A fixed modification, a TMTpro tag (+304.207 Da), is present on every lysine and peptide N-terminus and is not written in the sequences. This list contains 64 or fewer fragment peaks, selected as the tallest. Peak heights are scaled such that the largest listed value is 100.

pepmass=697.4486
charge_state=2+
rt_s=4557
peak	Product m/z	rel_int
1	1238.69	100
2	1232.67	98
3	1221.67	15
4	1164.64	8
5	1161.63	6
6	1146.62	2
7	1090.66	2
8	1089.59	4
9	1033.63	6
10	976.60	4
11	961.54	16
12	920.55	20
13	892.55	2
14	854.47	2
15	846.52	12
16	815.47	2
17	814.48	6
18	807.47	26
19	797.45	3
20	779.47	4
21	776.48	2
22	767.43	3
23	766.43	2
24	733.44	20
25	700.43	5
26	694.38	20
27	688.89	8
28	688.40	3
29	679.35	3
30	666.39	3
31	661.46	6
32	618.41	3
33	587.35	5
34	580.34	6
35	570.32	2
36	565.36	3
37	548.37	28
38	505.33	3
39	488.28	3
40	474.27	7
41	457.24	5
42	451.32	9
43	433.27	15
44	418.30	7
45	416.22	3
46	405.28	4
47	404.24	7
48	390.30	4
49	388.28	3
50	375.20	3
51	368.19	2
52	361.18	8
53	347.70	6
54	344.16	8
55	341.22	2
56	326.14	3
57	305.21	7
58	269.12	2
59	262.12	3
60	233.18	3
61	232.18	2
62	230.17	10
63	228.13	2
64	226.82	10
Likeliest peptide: ISLDIPK
Conf.: firm
Mods: only the fixed ones
Formula: C52[13C]14H114N10[15N]4O17
Error: -0.8 ppm
Cleavages seen: 6 of 6
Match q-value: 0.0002
Neutral mass: 1392.883 Da
Residues whose order the peaks leave open: none
Labelled peaks:
  548.37 y_2
  733.44 b_4
  846.52 b_5
  451.32 y_1
  305.21 tag ion
  418.30 b_1
  661.46 y_3
  390.30 a_1
  976.60 y_6
  505.33 b_2
  618.41 b_3
  776.48 y_4
Probably mixed in: QFNLLIGER (2+), giving y_3 361.18, y_4 474.27, b_2 580.34, y_5 587.35, b_3 694.38, y_6 700.43, b_4 807.47, y_7 814.48, b_5 920.55, y_8 961.54, b_6 1033.63, b_7 1090.66

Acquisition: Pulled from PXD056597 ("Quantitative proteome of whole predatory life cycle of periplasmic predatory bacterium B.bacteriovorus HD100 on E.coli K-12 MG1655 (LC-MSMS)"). Sample species: Bdellovibrio bacteriovorus HD100. Conditions of this sample: strain: HD100 and K-12 MG1655; material: cell pellet; genotype: wild type; medium: Ca/HEPES buffer. The protease here was trypsin. Spectra were acquired on Orbitrap Fusion Lumos.